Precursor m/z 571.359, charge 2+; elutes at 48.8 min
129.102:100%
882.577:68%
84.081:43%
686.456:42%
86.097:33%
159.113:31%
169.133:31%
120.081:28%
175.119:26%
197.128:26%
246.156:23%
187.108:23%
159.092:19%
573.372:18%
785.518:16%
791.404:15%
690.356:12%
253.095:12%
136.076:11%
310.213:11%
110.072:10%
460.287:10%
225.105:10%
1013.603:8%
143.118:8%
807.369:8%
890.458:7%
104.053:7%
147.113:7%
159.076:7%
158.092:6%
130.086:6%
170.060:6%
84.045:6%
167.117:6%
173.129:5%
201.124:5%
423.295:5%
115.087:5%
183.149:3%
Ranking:
* KMPVIILTAR 0.50
* KMPVILLTAR 0.50
The I/L forms fit the peaks equally well.
Measured neutral mass: 1140.703 Da
Ions assigned under the best match: 175.119 y1+ +R; 246.156 y2+ +A; 460.287 y4+ +LT; 573.372 y5+ +I; 686.456 y6+ +I; 785.518 y7+ +V; 882.577 y8+ +P; 158.092 y1-NH3+; 310.213 int PVI; 423.295 int PVII; 84.081 K-NH3 immonium; 86.097 L/I immonium; 104.053 M immonium

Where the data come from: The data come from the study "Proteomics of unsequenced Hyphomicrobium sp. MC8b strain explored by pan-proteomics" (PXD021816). Source species: Hyphomicrobium sp. MC8b. Sample conditions: strain: MC8b; material: cells; medium: mineral minimal medium; time: exponential phase; genome: PRJEB40967. Digested with trypsin. Acquisition instrument: Q Exactive HF.